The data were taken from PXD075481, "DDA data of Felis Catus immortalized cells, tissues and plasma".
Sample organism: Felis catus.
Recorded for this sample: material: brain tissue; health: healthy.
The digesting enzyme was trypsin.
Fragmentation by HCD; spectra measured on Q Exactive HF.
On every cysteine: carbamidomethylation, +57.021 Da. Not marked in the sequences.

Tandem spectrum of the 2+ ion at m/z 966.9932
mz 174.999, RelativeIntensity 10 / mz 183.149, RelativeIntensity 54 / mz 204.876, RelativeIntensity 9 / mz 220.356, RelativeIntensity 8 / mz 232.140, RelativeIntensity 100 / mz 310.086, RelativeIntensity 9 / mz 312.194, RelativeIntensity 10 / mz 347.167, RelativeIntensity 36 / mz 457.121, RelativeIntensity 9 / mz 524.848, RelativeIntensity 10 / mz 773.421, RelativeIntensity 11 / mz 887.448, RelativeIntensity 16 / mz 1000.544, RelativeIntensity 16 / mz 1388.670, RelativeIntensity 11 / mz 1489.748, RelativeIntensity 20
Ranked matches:
* FSPLTCNLINLLAEN(deam)GR: 0.90
Theoretical neutral mass: 1931.9775 Da; Intensity explained: 57%; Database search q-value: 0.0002; Neutral mass: 1931.972 Da; Order taken from the database: F1-L8, L11-E14, G16-R17
What each peak is:
| m/z | ion |
|---|---|
| 232.140 | y2 |
| 347.167 | y3 |
| 1000.544 | y9 |
| 887.448 | y8 |
| 773.421 | y7 |
| 312.194 | internal PLT |